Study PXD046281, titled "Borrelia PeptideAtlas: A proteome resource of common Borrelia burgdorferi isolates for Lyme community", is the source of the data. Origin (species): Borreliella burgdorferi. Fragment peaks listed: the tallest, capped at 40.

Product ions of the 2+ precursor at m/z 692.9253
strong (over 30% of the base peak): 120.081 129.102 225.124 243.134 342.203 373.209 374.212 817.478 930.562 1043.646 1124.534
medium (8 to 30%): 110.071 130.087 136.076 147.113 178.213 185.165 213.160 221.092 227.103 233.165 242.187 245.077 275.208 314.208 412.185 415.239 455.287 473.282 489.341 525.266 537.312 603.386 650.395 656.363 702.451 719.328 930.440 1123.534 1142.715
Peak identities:
mz,ion
147.11,y1
275.21,y2
489.34,y4
603.39,y5
702.45,y6
817.48,y7
930.56,y8
1043.65,y9
1142.72,y10
243.13,b2
342.20,b3
455.29,b4
129.10,y1-H2O
130.09,y1-NH3
225.12,b2-H2O
314.21,a3
185.17,int. LV-CO
213.16,int. LV
242.19,int. LK
Putative peptide: (ac)-SLVILDVNTLKK (confidence 0.99)
PTMs: acetylation on the N-terminus; Calculated monoisotopic mass: 1383.8337 Da; Precursor error: +1.7 ppm; Bond coverage: 9 of 11; Stretches of unproven order: S1-L2, T9-L10